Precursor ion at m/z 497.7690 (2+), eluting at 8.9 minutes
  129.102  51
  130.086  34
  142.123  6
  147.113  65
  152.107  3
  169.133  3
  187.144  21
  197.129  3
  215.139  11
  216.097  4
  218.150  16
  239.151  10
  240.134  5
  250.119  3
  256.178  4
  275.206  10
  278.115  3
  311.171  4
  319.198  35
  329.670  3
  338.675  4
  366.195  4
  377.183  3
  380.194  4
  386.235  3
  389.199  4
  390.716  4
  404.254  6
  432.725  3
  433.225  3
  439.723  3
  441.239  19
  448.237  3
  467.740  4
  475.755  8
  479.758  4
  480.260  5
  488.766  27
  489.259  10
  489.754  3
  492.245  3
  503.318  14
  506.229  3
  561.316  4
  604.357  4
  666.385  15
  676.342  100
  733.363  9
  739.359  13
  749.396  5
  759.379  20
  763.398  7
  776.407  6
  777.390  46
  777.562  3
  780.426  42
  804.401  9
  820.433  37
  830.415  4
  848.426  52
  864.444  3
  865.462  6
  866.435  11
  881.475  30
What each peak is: 147.113 y1+ +K | 218.150 y2+ +A | 319.198 y3+ +T | 739.359 y7+ | 448.237 y8++ +R | 256.178 b2+ +VR | 561.316 b5+ +FTG | 676.342 b6+ +D | 338.675 b6++ | 777.390 b7+ +T | 389.199 b7++ | 848.426 b8+ +A | 129.102 y1-H2O+ | 130.086 y1-NH3+ | 439.723 y8-NH3++ | 239.151 b2-NH3+ | 329.670 b6-H2O++ | 759.379 b7-H2O+ | 380.194 b7-H2O++ | 830.415 b8-H2O+ | 749.396 a7+ | 820.433 a8+ | 488.766 p-H2O++ | 489.259 p-NH3++
Peptide: VRFTGDTAK
Match confidence: almost certain, 99%
Precursor mass error: -0.9 ppm
Cleavages seen: 6 of 8
Source protein: A-type ATP synthase subunit B (atpB, Q6LYE6)
Residues: 75-83
Taxon: Methanococcus maripaludis
Apparently also in the isolation window: LTNYVEKK, charge 2, m/z 497.78; its peaks: 215.139 b2+ | 275.206 y2+ | 404.254 y3+ | 492.245 b4+ | 503.318 y4+ | 666.385 y5+ | 780.426 y6+ | 881.475 y7+

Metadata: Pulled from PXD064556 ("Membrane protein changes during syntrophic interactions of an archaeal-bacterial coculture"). The study covers Nitratidesulfovibrio vulgaris str. Hildenborough and Methanococcus maripaludis S2. Recorded for this sample: treatment: monoculture; material: whole cells; medium: CCMA medium, anaerobic, 37 °C; time: stationary phase. The proteins underwent trypsin digestion. Instrument: Orbitrap Exploris 480; fragmentation: HCD.